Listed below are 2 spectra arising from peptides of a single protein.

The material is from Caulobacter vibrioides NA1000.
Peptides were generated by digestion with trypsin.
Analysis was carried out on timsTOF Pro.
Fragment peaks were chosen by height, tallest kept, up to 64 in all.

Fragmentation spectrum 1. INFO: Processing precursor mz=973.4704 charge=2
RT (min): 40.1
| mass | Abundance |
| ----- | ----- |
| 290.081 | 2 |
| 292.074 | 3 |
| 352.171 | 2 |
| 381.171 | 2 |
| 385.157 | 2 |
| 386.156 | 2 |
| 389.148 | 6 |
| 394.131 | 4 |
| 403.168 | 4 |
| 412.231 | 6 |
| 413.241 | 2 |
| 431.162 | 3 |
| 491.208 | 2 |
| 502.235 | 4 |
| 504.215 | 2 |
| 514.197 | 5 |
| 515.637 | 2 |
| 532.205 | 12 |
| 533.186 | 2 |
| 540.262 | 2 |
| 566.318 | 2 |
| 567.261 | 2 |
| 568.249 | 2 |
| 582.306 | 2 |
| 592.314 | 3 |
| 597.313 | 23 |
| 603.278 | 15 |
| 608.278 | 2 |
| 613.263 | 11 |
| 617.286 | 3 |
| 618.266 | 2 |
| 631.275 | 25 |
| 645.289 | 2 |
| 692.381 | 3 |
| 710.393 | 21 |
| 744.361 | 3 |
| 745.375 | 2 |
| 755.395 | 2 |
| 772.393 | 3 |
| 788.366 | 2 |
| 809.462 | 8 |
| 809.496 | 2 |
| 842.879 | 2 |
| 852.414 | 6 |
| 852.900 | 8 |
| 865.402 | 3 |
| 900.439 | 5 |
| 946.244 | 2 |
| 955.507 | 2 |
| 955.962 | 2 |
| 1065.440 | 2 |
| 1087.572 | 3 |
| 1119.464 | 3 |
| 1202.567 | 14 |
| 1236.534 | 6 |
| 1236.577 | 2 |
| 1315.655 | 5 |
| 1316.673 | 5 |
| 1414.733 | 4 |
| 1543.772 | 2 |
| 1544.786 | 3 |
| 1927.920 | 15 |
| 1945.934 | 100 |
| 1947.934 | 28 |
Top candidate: EIC[Carbamidomethyl]EVLDDYVIGQGHAK
Estimated confidence: almost certain
Fragment annotation:
ion	m/z
y4	412.231
y6	597.313
y7	710.393
y8	809.462
y10	1087.572
y11	1202.567
y12	1315.655
y13	1414.733
y14	1543.772
y14²⁺	772.393
y15²⁺	852.414
b3	403.168
b4	532.205
b5	631.275
b6	744.361
b10	1236.534
y9-NH3	955.507
y16-NH3²⁺	900.439
b3-H2O	385.157
b4-H2O	514.197
b5-H2O	613.263
b9-H2O	1119.464
a4	504.215
a5	603.278
precursor	1945.934
int C[Carbamidomethyl]EV	389.148
int IC[Carbamidomethyl]EV	502.235
y14+i	1544.786

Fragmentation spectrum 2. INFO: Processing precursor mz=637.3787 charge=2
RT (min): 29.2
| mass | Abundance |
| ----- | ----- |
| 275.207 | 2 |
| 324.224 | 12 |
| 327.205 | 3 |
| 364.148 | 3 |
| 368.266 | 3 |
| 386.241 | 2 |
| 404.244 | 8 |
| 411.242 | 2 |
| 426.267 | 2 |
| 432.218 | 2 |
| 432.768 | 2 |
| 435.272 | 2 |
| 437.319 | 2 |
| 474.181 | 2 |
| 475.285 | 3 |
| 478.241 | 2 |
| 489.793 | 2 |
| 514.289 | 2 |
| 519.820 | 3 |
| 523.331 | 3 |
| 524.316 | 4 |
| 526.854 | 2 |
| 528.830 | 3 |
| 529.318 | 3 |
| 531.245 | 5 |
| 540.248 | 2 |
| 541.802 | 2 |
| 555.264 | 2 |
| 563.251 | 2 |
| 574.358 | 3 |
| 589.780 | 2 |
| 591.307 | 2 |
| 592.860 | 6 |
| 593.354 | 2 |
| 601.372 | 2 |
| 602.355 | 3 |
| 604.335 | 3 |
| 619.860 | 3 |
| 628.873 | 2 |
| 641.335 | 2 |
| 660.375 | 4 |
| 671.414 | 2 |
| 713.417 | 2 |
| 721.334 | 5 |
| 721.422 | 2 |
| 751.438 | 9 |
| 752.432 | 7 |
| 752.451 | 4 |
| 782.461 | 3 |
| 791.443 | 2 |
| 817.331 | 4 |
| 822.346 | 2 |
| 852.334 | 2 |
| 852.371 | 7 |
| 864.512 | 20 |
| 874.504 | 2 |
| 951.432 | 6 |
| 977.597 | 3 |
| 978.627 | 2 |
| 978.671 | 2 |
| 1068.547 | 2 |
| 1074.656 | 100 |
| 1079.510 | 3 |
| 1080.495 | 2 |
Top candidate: AQPLLIYAEKK
Estimated confidence: almost certain
Fragment annotation:
ion	m/z
y2	275.207
y3	404.244
y4	475.285
y6	751.438
y7	864.512
y7²⁺	432.768
y8	977.597
y9	1074.656
b5	523.331
y3-H2O	386.241
y9-H2O²⁺	528.830
y9-NH3²⁺	529.318
y10-H2O²⁺	592.860
y10-NH3²⁺	593.354
precursor-NH3²⁺	628.873
int YAE	364.148
int PLLIYA	671.414

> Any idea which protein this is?
ATP-dependent Clp protease ATP-binding subunit ClpX (clpX, B8GX14).

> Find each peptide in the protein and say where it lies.
EICEVLDDYVIGQGHAK (68-84), AQPLLIYAEKK (404-414).

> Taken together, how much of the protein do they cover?
28 of its 420 residues (7%).